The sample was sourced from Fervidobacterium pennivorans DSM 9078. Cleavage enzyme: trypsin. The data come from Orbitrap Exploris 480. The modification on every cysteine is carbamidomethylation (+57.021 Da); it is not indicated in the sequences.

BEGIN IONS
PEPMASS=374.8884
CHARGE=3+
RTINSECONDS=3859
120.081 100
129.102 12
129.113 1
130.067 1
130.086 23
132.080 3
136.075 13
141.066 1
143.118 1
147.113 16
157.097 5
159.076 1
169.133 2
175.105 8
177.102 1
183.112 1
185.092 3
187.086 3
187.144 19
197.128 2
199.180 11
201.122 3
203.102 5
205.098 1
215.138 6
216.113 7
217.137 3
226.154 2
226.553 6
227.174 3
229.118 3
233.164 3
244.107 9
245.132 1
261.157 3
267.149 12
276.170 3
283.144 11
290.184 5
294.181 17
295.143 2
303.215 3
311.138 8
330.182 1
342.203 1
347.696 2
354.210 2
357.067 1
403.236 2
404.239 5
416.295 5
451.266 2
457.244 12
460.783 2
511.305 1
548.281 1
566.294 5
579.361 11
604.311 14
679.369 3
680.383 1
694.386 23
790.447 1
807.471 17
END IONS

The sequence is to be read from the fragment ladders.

The precursor sits at m/z 374.8884 with charge 3+, so the neutral mass is 1121.643 Da.

y ions in order from the C-terminus, measured from water plus a proton (19.018):
y1 147.113: +128.095 = K
y2 303.215: +156.102 = R
y3 416.295: +113.080 = L/I
y4 579.361: +163.066 = Y
y5 694.386: +115.025 = D
y6 807.471: +113.085 = L/I
MH+ - last y ion: 315.18 = a stretch that the mass alone does not identify

Combined: [315.18 Da]LDYLRK. These steps give only the mass of each gap. Mass does not tell L from I, so L stands for either.

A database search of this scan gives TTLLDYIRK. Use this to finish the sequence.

The gap of 315.18 is TTL, calculated 315.179.
Whole peptide: calculated 1121.644 Da, measured 1121.643.

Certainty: 99%
Peak assignments: y1-H2O 129.102; imm R 129.113; y1-NH3 130.086; imm Y 136.075; y1 147.113; a2 175.105; b2-H2O 185.092; b2 203.102; y4 2+ 290.184; y2 303.215; int. LLD 342.203; y5 2+ 347.696; y6 2+ 404.239; y3 416.295; y7 2+ 460.783; y8 2+ 511.305; int. DYIR 548.281; y4 579.361; y5 694.386; y6-NH3 790.447; y6 807.471